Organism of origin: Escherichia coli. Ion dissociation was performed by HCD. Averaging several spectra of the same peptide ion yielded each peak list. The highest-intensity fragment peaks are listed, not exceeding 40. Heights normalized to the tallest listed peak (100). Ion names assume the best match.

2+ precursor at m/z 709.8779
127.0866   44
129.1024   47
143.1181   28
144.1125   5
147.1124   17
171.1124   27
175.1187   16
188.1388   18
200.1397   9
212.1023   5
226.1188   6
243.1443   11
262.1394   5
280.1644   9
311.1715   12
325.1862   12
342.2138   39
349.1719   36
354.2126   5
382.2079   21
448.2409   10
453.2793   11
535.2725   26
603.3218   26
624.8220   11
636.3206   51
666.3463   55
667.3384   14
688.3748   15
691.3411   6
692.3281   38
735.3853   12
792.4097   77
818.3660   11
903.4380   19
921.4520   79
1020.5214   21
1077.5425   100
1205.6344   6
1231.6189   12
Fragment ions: 129.1024 y1-18, 143.1181 a2, 147.1124 y1, 171.1124 b2, 243.1443 int AK[Carbamyl], 262.1394 y2, 325.1862 b3-17, 342.2138 b3, 349.1719 y3, 382.2079 b4-17, 448.2409 y4, 535.2725 y5, 624.8220 y12(2+), 636.3206 y6, 667.3384 b7-17, 735.3853 y7, 792.4097 y8, 903.4380 y9-18, 921.4520 y9, 1020.5214 y10, 1077.5425 y11, 1231.6189 y12-17
Matches:
1. VAK[Carbamyl]GVEGVTSVSDK (prob. 55%)
2. [Carbamyl]-VAKGVEGVTSVSDK (prob. 45%)
Protein's organism: Escherichia coli